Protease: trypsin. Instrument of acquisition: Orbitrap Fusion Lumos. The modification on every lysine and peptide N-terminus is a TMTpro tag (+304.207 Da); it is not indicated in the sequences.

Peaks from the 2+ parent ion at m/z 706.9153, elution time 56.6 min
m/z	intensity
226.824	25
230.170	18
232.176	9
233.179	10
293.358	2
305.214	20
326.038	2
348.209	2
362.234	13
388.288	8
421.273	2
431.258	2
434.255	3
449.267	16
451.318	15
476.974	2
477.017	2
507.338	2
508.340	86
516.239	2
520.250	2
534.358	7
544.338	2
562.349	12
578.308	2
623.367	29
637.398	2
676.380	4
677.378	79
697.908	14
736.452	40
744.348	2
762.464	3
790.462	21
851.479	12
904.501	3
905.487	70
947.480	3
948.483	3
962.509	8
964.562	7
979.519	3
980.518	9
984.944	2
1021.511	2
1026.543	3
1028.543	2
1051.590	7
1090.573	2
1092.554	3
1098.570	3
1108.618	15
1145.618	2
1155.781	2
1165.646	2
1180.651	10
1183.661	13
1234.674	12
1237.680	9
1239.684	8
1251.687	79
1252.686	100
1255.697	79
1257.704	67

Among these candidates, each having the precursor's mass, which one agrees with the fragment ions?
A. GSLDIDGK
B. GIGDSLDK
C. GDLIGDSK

A. Matched fragment ions of the b and y series: 14 for A, 4 for B and 4 for C.

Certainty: near certain, 99%
Fragment ions:
mz,ion
305.214,whole tag
362.234,b1+
421.273,a2+
431.258,b2-H2O+
449.267,b2+
451.318,y1+
508.340,y2+
534.358,a3+
544.338,b3-H2O+
562.349,b3+
623.367,y3+
677.378,b4+
697.908,prec-H2O++
736.452,y4+
762.464,a5+
790.462,b5+
851.479,y5+
905.487,b6+
962.509,b7+
964.562,y6+
1051.590,y7+